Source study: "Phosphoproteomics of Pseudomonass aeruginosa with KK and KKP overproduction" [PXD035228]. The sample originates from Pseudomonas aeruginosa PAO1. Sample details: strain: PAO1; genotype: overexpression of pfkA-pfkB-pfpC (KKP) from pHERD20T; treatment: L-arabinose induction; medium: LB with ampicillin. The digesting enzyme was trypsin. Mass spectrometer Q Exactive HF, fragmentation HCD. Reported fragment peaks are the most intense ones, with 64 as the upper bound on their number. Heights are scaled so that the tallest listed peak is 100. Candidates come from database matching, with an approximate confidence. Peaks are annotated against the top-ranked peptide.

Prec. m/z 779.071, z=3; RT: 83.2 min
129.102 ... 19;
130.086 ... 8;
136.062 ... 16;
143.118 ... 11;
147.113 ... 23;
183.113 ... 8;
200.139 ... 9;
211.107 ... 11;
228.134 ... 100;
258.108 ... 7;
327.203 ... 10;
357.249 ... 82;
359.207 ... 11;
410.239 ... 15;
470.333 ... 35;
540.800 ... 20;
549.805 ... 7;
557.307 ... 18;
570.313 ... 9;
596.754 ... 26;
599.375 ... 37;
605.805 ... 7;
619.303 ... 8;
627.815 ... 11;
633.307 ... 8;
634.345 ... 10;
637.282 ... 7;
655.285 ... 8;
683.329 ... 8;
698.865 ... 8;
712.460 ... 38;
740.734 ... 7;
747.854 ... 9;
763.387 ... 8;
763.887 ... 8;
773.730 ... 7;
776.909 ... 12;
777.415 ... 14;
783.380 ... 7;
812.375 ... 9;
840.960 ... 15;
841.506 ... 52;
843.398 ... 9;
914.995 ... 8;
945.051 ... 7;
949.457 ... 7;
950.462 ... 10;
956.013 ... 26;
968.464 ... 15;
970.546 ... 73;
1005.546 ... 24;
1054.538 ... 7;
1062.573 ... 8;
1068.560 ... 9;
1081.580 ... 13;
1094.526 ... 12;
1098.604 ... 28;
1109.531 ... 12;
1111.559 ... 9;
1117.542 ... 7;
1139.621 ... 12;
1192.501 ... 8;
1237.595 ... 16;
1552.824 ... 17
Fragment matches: [(129.102, "y1-H2O"), (130.086, "y1-NH3"), (147.113, "y1"), (200.139, "a2"), (211.107, "b2-NH3"), (228.134, "b2"), (258.108, "internal-QE"), (327.203, "b3"), (357.249, "y3"), (410.239, "b4-H3PO4"), (470.333, "y4"), (540.800, "y9-H2O(2+)"), (549.805, "y9(2+)"), (557.307, "b5-H3PO4"), (570.313, "b12-H3PO4(2+)"), (599.375, "y5"), (619.303, "b12(2+)"), (634.345, "b13-H3PO4(2+)"), (655.285, "b5"), (683.329, "b13(2+)"), (698.865, "b14-H3PO4(2+)"), (712.460, "y6"), (747.854, "b14(2+)"), (763.387, "b15-H3PO4(2+)"), (763.887, "b15-H3PO4(2+) isotope"), (776.909, "y15(2+)"), (777.415, "y15(2+) isotope"), (783.380, "b6"), (812.375, "b15(2+)"), (840.960, "y16(2+)"), (841.506, "y7"), (956.013, "y18-H3PO4(2+)"), (970.546, "y8"), (1005.546, "y19-H3PO4(2+)"), (1054.538, "y19(2+)"), (1062.573, "y20-H3PO4(2+)"), (1081.580, "y9-NH3"), (1098.604, "y9"), (1109.531, "b10"), (1111.559, "y20(2+)"), (1139.621, "b12-H3PO4"), (1237.595, "b12"), (1552.824, "y15")]
Candidate peptides:
1. INVT(ph)FKPATGGAQEEIELPLK, probability 99%
PTMs: phosphorylation on T4
Calculated monoisotopic mass: 2334.1872 Da
Bonds covered: 14 of 20
From protein: Type VI secretion system contractile sheath small subunit (PA1657, Q9I368)
Order not shown by the fragments: T4-F5, P7-G10, G11-A12, P19-L20